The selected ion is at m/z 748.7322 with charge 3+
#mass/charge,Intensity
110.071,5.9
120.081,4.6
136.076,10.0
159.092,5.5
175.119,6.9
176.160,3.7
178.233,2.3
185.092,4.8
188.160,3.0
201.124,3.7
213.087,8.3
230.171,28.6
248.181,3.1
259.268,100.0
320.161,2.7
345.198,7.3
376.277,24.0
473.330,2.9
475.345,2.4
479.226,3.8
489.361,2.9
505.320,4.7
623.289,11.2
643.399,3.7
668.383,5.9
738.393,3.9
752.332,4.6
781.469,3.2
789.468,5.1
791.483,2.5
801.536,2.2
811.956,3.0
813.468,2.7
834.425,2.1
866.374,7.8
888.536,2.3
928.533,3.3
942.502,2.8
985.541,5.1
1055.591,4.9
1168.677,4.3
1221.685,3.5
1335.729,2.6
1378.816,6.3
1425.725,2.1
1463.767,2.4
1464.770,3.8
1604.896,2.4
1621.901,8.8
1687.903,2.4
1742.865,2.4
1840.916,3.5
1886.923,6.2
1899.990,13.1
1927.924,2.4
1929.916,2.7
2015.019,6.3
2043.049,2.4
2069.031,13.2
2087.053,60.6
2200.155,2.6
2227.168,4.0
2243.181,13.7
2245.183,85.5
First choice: (tmt)-DYDENPLIIESGTGIK(tmt) with a sodium ion in place of a proton (+21.982 Da); the site is not settled
Certainty: 90%
Taxon: Bacillus subtilis | Observed mass: 2243.175 Da
Peaks accounted for:
376.277 → y1+
489.361 → y2+
791.483 → y6+
942.502 → y7+
1055.591 → y8+
1168.677 → y9+
1378.816 → y11+
1621.901 → y13+
1899.990 → y15+
345.198 → b1+
623.289 → b3+
752.332 → b4+
866.374 → b5+
136.076 → imm. Y
230.171 → intact tag

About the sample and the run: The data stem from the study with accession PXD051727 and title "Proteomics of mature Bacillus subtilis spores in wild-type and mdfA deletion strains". Sample organism: Bacillus subtilis PY79. Recorded for this sample: strain: PY79; material: mature spores; extract: high pH reversed-phase peptide fraction; fraction: 2. Digested with trypsin. Tandem mass spectra were obtained on Orbitrap Fusion.